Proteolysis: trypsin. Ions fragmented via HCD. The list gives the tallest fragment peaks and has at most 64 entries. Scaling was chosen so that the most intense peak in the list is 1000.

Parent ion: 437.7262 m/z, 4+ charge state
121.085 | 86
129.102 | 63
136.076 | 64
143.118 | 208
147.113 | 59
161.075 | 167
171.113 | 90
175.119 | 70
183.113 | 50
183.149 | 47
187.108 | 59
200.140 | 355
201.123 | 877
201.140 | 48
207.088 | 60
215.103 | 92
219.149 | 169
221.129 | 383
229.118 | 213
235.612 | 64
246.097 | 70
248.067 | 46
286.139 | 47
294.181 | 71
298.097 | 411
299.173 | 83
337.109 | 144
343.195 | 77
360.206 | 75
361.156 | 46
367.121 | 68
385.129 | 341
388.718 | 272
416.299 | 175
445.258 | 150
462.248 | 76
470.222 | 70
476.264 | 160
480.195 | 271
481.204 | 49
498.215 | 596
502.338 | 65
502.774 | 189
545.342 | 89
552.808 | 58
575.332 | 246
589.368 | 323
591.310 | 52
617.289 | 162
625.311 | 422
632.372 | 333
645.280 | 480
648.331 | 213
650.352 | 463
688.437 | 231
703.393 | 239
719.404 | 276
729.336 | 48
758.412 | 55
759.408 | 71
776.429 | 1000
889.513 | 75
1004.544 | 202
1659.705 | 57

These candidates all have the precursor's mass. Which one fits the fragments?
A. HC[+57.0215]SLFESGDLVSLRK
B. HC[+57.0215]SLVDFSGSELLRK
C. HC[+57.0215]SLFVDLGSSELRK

HC[+57.0215]SLFVDLGSSELRK (C). b and y ions matched in the spectrum: 6 for A, 7 for B and 16 for C.

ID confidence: high, 99%
Assignments:
- y1-H2O+, 129.102
- int. LG-CO, 143.118
- y1+, 147.113
- int. LG, 171.113
- int. SL-H2O, 183.113
- int. VD-CO, 187.108
- y3-NH3++, 200.140
- int. SL, 201.123
- int. VD, 215.103
- int. DL, 229.118
- int. DLG, 286.139
- b2+, 298.097
- y6++, 360.206
- int. C[+57.0215]SL, 361.156
- b3-H2O+, 367.121
- b3+, 385.129
- y7++, 388.718
- y3+, 416.299
- y8++, 445.258
- a4+, 470.222
- b4+, 498.215
- y9++, 502.774
- y4+, 545.342
- a5+, 617.289
- y5+, 632.372
- b5+, 645.280
- y6+, 719.404
- y7-H2O+, 758.412
- y7-NH3+, 759.408
- y7+, 776.429
- y8+, 889.513
- y9+, 1004.544